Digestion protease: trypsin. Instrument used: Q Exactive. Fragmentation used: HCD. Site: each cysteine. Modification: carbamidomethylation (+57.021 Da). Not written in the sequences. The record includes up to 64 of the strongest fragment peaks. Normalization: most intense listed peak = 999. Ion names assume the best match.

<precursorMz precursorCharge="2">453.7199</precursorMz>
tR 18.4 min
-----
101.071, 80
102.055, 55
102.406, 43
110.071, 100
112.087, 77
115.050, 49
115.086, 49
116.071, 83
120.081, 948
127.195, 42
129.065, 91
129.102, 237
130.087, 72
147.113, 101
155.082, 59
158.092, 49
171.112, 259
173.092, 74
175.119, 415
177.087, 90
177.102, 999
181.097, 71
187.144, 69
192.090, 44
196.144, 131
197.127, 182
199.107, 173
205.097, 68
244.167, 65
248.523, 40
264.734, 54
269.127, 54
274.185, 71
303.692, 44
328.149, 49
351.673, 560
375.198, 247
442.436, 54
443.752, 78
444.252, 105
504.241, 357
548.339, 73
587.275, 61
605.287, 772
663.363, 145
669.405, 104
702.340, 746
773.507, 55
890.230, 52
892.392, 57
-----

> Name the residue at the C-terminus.
Arginine (R).

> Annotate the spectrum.
175.119 [y1]; 375.198 [y3]; 504.241 [y4]; 605.287 [y5]; 702.340 [y6]; 351.673 [y6++]; 205.097 [b2]; 158.092 [y1-NH3]; 587.275 [y5-H2O]; 177.102 [a2]; 171.112 [internal PT-CO]; 181.097 [internal PT-H2O]; 199.107 [internal PT]; 328.149 [internal PTE]; 102.055 [immonium E]; 112.087 [immonium R-NH3]; 120.081 [immonium F]

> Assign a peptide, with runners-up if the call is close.
1. GFPTEAER: confident, 99%

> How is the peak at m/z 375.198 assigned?
The signal at m/z 375.198 corresponds to y3, namely the last 3 residues (AER), charge 1+.

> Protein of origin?
Tetratricopeptide repeat protein 27 (TTC27, Q6P3X3), residues 11 to 18.